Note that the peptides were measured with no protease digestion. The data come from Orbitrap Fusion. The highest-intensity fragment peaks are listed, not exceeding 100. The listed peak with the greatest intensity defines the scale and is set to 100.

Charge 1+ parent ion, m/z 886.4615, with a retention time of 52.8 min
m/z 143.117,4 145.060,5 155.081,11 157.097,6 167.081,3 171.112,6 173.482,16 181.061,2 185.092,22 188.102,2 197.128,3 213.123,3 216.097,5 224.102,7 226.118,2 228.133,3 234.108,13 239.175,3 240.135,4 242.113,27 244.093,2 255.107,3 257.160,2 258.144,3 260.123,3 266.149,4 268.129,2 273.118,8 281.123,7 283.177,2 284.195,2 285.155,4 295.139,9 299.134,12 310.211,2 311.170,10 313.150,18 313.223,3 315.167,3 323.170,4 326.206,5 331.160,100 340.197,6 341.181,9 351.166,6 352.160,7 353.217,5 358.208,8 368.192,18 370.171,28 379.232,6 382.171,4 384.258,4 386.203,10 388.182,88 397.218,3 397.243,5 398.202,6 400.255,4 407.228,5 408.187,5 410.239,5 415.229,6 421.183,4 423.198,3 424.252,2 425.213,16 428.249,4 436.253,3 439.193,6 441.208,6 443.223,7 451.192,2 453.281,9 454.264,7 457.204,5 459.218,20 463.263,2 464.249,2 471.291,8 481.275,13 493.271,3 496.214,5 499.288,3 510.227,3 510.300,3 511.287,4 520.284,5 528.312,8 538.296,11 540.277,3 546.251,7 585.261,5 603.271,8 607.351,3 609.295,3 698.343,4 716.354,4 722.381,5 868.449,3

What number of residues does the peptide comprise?
11 residues in total.

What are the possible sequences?
GLLGSAGPSGA, 0.99

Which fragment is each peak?
y3 +SGA = 234.108; y4 +P = 331.160; y5 +G = 388.182; y6 +A = 459.218; y7 +S = 546.251; y8 +G = 603.271; y9 +L = 716.354; b2 +GL = 171.112; b3 +L = 284.195; b5 +GS = 428.249; b6 +A = 499.288; y3-H2O = 216.097; y4-H2O = 313.150; y5-H2O = 370.171; y6-H2O = 441.208; y8-H2O = 585.261; y9-H2O = 698.343; b5-H2O = 410.239; b6-H2O = 481.275; b7-H2O = 538.296; b9-H2O = 722.381; a2 = 143.117; a5 = 400.255; a6 = 471.291; prec-H2O = 868.449; internal GS = 145.060; internal GP = 155.081; internal PS-CO = 157.097; internal PS-H2O = 167.081; internal PS = 185.092; internal GPS-H2O = 224.102; internal AGP = 226.118; internal LGS-H2O = 240.135; internal GPS = 242.113; internal LGS = 258.144; internal GSAG = 273.118; internal GPSG = 299.134

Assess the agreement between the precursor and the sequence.
The computed m/z is 886.4629; the error is therefore -1.5 ppm.